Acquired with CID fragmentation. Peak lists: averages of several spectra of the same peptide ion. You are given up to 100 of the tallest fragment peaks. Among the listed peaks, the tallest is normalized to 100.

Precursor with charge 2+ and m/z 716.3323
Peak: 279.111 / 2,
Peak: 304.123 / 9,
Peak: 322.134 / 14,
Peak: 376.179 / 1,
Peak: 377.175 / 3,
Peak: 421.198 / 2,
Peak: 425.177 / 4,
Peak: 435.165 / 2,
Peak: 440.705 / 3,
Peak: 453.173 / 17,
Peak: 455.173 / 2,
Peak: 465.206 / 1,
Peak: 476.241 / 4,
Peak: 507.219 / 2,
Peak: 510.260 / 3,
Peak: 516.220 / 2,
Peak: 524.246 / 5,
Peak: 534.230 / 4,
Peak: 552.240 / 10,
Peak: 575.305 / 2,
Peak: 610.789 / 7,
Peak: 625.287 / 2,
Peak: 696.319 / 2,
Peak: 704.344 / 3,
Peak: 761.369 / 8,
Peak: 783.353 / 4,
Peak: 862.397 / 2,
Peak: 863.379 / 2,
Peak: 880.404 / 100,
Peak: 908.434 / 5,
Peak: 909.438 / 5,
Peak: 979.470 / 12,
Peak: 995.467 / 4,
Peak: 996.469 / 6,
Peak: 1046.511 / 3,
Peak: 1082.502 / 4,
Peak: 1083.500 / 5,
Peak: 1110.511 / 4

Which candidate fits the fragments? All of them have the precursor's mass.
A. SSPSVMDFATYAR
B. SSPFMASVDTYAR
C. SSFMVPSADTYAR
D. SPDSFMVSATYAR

C, sequence SSFMVPSADTYAR. b and y ion matches: 1 for A, 2 for B, 11 for C and 2 for D.

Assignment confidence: 0.99
Matched peaks:
880.40: y8
453.17: b4
322.13: b3
979.47: y9
552.24: b5
304.12: b3-H2O
524.25: a5
1110.51: y10
783.35: y7
425.18: a4
534.23: b5-H2O
440.71: y8^2
510.26: y4
435.17: b4-H2O
279.11: FM internal
696.32: y6
863.38: y8-NH3
625.29: y5
862.40: y8-H2O
465.21: SFMV internal